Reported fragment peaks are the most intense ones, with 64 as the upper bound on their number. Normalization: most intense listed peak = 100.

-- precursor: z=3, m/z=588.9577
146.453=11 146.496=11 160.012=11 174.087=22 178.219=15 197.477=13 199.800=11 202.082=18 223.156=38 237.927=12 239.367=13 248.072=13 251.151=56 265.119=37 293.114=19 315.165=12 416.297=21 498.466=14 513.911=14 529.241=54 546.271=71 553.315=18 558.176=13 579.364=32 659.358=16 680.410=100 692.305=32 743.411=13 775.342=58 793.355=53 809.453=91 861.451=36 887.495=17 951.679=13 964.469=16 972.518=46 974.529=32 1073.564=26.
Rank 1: HLYDYTYETYIRK
Probability correct: 99%
PTMs: none
Error: -0.3 ppm
Share of listed intensity explained: 60%
Taxon: Flavobacterium johnsoniae
Residues whose order the peaks leave open: H1-L2, Y3-D4, I11-K13
Peak labels: a2 (223.156), b2 (251.151), internal-YT (265.119), internal-YE (293.114), y3 (416.297), b4 (529.241), y4 (579.364), y5 (680.410), b5 (692.305), b6-H2O (775.342), b6 (793.355), y6 (809.453), y7 (972.518), y8 (1073.564)
Probable co-eluting peptide: NSLTTLPMGGGK [z=2] - b2 (202.082), b3 (315.165), y6 (546.271), y7 (659.358), y9 (861.451), y10 (974.529)

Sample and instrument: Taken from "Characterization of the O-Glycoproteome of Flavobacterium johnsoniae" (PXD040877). The sample originates from Flavobacterium johnsoniae UW101. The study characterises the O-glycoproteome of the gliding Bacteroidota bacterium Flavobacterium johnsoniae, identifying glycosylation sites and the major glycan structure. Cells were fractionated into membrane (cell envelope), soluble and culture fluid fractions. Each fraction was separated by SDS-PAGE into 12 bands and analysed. Conditions of this sample: strain: UW101; extract: SDS-PAGE gel bands, trypsin digest. The protease used was trypsin. Tandem mass spectra were obtained on Orbitrap Fusion Lumos.